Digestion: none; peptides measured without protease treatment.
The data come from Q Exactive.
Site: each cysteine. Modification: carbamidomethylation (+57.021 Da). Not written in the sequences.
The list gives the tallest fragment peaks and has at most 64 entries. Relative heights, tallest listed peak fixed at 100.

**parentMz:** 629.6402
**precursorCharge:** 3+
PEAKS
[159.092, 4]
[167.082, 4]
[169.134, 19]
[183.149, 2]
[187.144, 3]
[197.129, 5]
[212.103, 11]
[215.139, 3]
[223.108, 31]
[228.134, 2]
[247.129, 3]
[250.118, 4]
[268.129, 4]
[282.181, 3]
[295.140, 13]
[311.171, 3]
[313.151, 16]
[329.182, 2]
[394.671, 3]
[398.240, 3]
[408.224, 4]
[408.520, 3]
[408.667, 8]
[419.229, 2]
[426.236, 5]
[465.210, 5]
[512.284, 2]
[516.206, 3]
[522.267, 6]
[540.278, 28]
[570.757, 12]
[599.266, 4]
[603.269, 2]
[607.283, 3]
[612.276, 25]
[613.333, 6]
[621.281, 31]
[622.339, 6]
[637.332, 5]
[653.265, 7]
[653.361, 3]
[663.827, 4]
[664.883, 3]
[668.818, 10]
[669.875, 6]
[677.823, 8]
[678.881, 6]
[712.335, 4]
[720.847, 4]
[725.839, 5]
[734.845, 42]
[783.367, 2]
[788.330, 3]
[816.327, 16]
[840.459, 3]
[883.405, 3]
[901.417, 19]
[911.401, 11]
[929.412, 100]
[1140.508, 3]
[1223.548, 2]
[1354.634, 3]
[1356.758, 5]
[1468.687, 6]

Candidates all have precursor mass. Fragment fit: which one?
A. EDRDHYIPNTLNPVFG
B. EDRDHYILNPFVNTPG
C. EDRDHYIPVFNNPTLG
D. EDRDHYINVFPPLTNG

A fits best.

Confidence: firm
Peak annotations:
929.412,b7
734.845,b12^2
621.281,b10^2
223.108,y2
540.278,internal PNTLN
612.276,b10-H2O^2
901.417,a7
169.134,internal PV-CO
816.327,b6
313.151,internal PNT
295.140,internal PNT-H2O
570.757,b9^2
212.103,internal PN
911.401,b7-H2O
668.818,b11-H2O^2
408.667,b6^2
677.823,b11^2
653.265,b5
1468.687,b12
426.236,internal IPNT
725.839,b12-H2O^2
197.129,internal PV
465.210,b7^2
637.332,internal PNTLNP
516.206,b4
788.330,a6
187.144,internal TL-CO
1140.508,b9
215.139,internal TL
311.171,internal NPV
1354.634,b11
228.134,internal LN
783.367,b13^2
419.229,y4
1223.548,b10-H2O
329.182,internal NTL